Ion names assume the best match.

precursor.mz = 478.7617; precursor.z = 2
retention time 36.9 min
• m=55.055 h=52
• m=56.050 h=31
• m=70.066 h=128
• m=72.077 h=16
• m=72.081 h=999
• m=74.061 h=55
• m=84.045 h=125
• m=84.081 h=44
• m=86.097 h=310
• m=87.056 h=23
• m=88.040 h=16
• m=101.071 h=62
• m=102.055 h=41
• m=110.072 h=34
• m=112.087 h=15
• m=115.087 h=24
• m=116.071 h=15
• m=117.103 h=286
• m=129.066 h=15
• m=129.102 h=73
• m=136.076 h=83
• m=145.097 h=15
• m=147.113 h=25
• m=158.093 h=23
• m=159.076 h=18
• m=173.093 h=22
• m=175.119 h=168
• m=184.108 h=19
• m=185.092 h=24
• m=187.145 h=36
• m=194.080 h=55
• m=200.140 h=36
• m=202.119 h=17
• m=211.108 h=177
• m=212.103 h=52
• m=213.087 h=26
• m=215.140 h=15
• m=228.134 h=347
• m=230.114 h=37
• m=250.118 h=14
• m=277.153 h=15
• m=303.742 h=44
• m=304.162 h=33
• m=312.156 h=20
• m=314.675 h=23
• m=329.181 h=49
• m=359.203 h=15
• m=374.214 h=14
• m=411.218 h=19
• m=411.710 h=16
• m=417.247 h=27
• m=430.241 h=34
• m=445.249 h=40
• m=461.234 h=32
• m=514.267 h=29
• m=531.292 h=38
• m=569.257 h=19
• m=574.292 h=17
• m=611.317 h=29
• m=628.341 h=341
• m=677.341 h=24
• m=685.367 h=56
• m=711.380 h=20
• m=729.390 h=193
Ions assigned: V immonium = 72.081; b2 = 228.134; y5 = 628.341; L/I immonium = 86.097; y6 = 729.390; b2-NH3 = 211.108; y1 = 175.119; P immonium = 70.066; E-H2O immonium = 84.045; Q immonium = 101.071; T immonium = 74.061; internal-PN = 212.103; b3 = 329.181; E immonium = 102.055; y4 = 531.292; internal-QT = 230.114; a2 = 200.140; y2 = 304.162; y5-NH3 = 611.317; y4-NH3 = 514.267; y3 = 417.247; y5 2+ = 314.675; N immonium = 87.056; y1-NH3 = 158.093; b3-NH3 = 312.156; y6-H2O = 711.380; internal-PN-CO = 184.108; internal-QT-CO = 202.119; R-NH3 immonium = 112.087
Shortlist:
1) VQTPNLER: 99%
Monoisotopic mass: 955.5087 Da; Mass error: +0.2 ppm; Cleavages seen: 6 of 7; Observed mass: 955.509 Da; Stretches of unproven order: V1-Q2

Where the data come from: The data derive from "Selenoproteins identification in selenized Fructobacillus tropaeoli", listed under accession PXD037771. Origin (species): Fructobacillus tropaeoli. Conditions of this sample: strain: CRL 2034; material: cell-free extract; medium: MRSf; time: 24 h growth; extract: size-exclusion chromatography selenium peak fraction, trypsin digest. Proteolysis: trypsin. Instrument used: Q Exactive HF. Fragmentation used: HCD.